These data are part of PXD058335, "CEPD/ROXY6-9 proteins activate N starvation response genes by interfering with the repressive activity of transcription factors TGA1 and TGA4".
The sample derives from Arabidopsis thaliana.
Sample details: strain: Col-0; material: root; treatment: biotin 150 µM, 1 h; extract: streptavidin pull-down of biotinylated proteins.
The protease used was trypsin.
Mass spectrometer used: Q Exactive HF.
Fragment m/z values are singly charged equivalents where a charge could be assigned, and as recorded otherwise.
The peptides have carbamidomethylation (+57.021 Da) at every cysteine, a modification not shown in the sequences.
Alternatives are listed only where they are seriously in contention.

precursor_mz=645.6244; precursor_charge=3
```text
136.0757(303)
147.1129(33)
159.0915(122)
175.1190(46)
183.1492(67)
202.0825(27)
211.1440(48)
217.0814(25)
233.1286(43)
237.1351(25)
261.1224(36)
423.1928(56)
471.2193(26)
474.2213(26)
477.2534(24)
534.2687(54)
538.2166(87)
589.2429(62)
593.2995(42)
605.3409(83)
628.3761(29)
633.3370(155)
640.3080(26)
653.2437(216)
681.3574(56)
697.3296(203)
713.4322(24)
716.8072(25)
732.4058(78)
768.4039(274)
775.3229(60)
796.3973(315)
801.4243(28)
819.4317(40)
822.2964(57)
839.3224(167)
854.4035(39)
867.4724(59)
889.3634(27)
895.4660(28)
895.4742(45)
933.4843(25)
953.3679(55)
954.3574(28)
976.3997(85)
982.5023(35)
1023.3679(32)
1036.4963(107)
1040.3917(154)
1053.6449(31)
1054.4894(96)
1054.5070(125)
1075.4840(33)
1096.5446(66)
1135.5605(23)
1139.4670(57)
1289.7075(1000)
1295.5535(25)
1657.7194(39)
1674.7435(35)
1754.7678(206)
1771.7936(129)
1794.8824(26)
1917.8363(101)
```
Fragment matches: 136.0757: immonium Y | 147.1129: y1 | 159.0915: immonium W | 183.1492: internal PI-CO | 202.0825: internal SN | 211.1440: internal PI | 233.1286: a2 | 261.1224: b2 | 423.1928: y3 | 474.2213: y4-CH4SO | 534.2687: internal PIEHG | 538.2166: y4 | 589.2429: y5-CH4SO | 633.3370: internal PIEHGV | 640.3080: b5 | 653.2437: y5 | 697.3296: b6 | 716.8072: y12²⁺ | 768.4039: a7 | 775.3229: y6-CH4SO | 796.3973: b7 | 822.2964: y6-NH3 | 839.3224: y6 | 867.4724: a8 | 889.3634: y7-CH4SO | 895.4660: b8 | 953.3679: y7 | 976.3997: y8-CH4SO | 982.5023: b9 | 1023.3679: y8-NH3 | 1040.3917: y8 | 1096.5446: b10 | 1139.4670: y9 | 1295.5535: y11 | 1657.7194: y14-NH3 | 1674.7435: y14 | 1754.7678: y15-NH3 | 1771.7936: y15
First choice: YPIEHGVVSNWDDM[+15.9949]EK
Confidence: 0.99
Runners-up: none in contention
Calculated mass: 1933.8516 Da
Precursor error: -0.1 ppm
Intensity explained: 61%
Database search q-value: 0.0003
Residues the ladder does not order: I3-E4, M14-E15